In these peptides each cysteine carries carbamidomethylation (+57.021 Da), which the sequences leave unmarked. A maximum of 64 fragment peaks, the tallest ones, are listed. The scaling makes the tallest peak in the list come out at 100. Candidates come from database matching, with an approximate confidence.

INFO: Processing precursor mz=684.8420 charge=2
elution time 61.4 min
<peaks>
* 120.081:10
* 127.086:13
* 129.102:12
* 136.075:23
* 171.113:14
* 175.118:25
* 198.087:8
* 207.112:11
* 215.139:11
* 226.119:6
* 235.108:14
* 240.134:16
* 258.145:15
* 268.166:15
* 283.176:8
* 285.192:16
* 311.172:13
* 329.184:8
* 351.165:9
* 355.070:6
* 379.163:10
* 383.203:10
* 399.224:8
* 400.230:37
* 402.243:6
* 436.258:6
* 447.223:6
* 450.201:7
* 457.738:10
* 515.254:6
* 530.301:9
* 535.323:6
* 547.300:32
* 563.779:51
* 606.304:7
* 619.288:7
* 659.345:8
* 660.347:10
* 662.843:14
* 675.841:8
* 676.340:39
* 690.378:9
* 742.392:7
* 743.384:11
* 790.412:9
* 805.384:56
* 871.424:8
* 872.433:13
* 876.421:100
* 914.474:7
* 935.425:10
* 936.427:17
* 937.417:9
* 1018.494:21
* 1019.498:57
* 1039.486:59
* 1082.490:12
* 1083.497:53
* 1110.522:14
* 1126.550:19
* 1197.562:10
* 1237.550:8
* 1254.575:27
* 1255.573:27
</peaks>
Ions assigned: 175.118 [y1 +R]; 400.230 [y3 +PQ]; 547.300 [y4 +F]; 676.340 [y5 +E]; 805.384 [y6 +E]; 876.421 [y7 +A]; 1039.486 [y8 +Y]; 1110.522 [y9 +A]; 1197.562 [y10 +S]; 1254.575 [y11 +G]; 171.113 [b2 +IG]; 258.145 [b3 +S]; 329.184 [b4 +A]; 383.203 [y3-NH3]; 1237.550 [y11-NH3]; 240.134 [b3-H2O]; 311.172 [b4-H2O]; 207.112 [internal-AY-CO]; 226.119 [internal-PQ]; 235.108 [internal-AY]; 379.163 [internal-GSAY]; 120.081 [imm. F]; 136.075 [imm. Y]; 1255.573 [y11 iso1]
Proposed peptide: IGSAYAEEFPQR isolated at M+1
P(correct): 90%
Mods: none
Monoisotopic mass: 1366.6517 Da
Intensity explained: 52%
Bond coverage: 10 of 11
Neutral mass: 1367.669 Da (M+1 peak)

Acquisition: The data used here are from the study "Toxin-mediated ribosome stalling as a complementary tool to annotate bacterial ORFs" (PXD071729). Sampled organism(s): Mycobacterium tuberculosis H37Rv. Proteins were digested with trypsin. The spectra were recorded on Orbitrap Eclipse.